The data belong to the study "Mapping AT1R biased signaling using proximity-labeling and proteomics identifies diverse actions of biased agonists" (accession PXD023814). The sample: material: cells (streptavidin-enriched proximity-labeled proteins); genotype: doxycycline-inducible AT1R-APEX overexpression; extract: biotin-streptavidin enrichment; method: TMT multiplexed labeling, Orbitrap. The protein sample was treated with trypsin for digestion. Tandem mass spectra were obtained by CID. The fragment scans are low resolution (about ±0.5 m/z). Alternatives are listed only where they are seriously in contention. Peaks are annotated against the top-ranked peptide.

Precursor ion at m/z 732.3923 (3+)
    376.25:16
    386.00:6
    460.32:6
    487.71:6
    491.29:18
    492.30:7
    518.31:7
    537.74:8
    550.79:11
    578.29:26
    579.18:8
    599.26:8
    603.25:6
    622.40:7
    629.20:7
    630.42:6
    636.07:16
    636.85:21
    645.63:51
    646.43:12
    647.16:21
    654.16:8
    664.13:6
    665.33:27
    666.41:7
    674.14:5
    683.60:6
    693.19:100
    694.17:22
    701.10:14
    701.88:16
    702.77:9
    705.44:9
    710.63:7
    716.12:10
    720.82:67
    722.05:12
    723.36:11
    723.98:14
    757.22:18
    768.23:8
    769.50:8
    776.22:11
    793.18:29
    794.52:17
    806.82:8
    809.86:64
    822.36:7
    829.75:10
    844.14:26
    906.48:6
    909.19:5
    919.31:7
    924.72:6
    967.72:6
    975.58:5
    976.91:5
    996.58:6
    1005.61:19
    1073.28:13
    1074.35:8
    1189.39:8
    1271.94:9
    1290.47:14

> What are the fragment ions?
376.25: y1, 491.29: y2, 578.29: y3, 665.33: y4, 906.48: y6, 460.32: b2, 537.74: b8²⁺, 645.63: b10²⁺, 701.88: b11²⁺, 809.86: b13²⁺, 693.19: b11-H2O²⁺, 844.14: b14-H2O²⁺, 492.30: y2 iso1, 579.18: y3 iso1, 666.41: y4 iso1

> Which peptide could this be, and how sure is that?
1. [TMT6plex]-MVQEGSLVDTLQSSDK[TMT6plex] - 99%

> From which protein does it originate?
Centriole and centriolar satellite protein OFD1 (OFD1, O75665), residues 981 to 996.